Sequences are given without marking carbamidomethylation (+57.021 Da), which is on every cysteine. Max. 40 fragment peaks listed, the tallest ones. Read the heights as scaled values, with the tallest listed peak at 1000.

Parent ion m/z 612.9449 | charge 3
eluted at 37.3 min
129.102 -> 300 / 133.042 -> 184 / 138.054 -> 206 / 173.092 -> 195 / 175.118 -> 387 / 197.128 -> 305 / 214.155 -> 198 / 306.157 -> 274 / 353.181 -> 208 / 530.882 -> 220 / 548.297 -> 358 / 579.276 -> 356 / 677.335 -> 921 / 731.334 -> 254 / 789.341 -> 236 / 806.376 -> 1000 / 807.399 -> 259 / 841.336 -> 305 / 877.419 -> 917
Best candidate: QLQECEATAEEK[+114.0429]MR
Chance of being right: 90%
Other contenders: none
Molecular formula: C72H121N23O29S2
Monoisotopic mass: 1835.8142 Da
Explained intensity: 73%
Bond coverage: 6 of 13
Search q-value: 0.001
Protein: Mitotic spindle assembly checkpoint protein MAD1 (Mad1l1, Q9WTX8)
Residues: 112-125
Peak annotations: 806.376: y5+ | 677.335: y4+ | 877.419: y6+ | 175.118: y1+ | 548.297: y3+ | 841.336: b7-H2O+ | 306.157: y2+ | 789.341: y5-NH3+ | 353.181: b3-NH3+ | 214.155: a2+ | 173.092: internal AT | 133.042: imm. C(cam)

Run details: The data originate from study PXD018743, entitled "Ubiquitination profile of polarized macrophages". Sample: Mus musculus. Peptides were generated by digestion with trypsin. The measurements used Q Exactive as the mass spectrometer and HCD for fragmentation.